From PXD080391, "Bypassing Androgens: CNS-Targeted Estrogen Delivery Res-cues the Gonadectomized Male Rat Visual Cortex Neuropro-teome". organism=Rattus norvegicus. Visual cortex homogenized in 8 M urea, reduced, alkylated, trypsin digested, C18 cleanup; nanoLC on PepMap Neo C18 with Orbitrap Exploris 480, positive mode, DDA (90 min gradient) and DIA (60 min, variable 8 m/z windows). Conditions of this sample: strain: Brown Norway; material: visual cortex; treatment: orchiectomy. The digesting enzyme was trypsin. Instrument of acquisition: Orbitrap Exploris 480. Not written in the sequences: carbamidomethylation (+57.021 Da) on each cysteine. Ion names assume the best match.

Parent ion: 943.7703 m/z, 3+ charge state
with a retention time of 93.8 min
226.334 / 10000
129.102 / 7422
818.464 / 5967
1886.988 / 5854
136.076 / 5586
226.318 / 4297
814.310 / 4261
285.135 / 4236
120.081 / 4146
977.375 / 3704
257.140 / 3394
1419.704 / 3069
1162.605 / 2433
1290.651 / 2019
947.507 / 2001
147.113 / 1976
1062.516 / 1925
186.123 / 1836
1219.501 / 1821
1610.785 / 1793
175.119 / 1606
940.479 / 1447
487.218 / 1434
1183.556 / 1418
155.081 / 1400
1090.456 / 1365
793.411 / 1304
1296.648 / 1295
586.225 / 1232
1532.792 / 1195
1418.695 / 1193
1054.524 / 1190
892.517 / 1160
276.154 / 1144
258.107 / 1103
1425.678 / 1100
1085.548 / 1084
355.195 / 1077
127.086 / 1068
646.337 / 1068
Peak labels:
- y1, 147.113
- y2, 276.154
- y5, 646.337
- y6, 793.411
- y7, 940.479
- y8, 1054.524
- y9, 1183.556
- y10, 1296.648
- y11, 1425.678
- y13, 1610.785
- b2, 285.135
- b5, 586.225
- b8, 814.310
- b9, 977.375
- b10, 1090.456
- b11, 1219.501
- y1-H2O, 129.102
- a2, 257.140
- int. GK, 186.123
- int. QE, 258.107
- imm. F, 120.081
- imm. Y, 136.076
Peptide call: HFDADGNGYIEGKELENFFQELEK
How sure: 0.99
Lower-ranked matches: none
Mods: none; Elemental formula: C127H181N31O43; Precursor error: -1.4 ppm; Intensity explained: 52%; Bonds covered: 15 of 23; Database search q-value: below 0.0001; Protein: Calretinin (Calb2, P47728); Protein positions: 27-50; Species: Rattus norvegicus; Measured neutral mass: 2828.289 Da; Residues whose order the peaks leave open: H1-F2, D3-D5, G6-G8, G12-K13, Q20-L22